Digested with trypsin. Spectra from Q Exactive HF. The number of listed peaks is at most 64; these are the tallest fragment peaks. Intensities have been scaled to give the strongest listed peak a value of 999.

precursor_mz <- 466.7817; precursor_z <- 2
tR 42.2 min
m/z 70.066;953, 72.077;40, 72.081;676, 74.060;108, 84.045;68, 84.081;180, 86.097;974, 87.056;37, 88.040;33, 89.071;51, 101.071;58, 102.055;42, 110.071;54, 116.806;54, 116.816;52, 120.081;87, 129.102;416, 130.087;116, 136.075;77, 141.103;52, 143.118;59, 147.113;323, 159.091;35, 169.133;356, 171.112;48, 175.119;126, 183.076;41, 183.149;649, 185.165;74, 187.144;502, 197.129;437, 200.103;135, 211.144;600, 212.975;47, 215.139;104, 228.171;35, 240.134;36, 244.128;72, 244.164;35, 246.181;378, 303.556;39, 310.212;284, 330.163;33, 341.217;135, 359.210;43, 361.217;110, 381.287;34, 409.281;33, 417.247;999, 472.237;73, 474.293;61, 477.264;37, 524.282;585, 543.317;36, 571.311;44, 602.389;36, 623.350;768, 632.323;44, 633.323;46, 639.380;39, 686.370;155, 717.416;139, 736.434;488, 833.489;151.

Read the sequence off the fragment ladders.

Precursor (2+) at m/z 466.7817: neutral mass 931.549 Da.

For the y series, read from the C-terminus and start from water plus a proton (19.018):
y1 175.119: +156.101 = R
y? 361.217: +186.098 = possibly W, or S + V (order not shown)
y? 524.282: +163.065 = Y
y? 623.350: +99.068 = V
y? 736.434: +113.084 = L/I
y? 833.489: +97.055 = P
Step from the last y ion to MH+: 99.07 = V

b series, reading in from the N-terminus, initial value a proton (1.007):
b2 197.129: +196.122 = possibly P + V (order not shown)
b3 310.212: +113.083 = L/I
b4 409.281: +99.069 = V

Combined: VPLVY[186.098 Da]R. These steps give only the mass of each gap. I and L are not distinguished.

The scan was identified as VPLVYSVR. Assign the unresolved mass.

SV accounts for the 186.098 gap (calc. 186.100).
Its calculated mass is 931.549 Da, and the precursor gives 931.549.

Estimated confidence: 0.99
Peaks accounted for: 70.066 imm. P, 72.081 imm. V, 86.097 imm. L/I, 136.075 imm. Y, 169.133 a2, 175.119 y1, 183.149 int(PL-CO), 197.129 b2, 211.144 int(PL), 310.212 b3, 361.217 y3, 381.287 a4, 409.281 b4, 417.247 y7^2+, 524.282 y4, 623.350 y5, 736.434 y6, 833.489 y7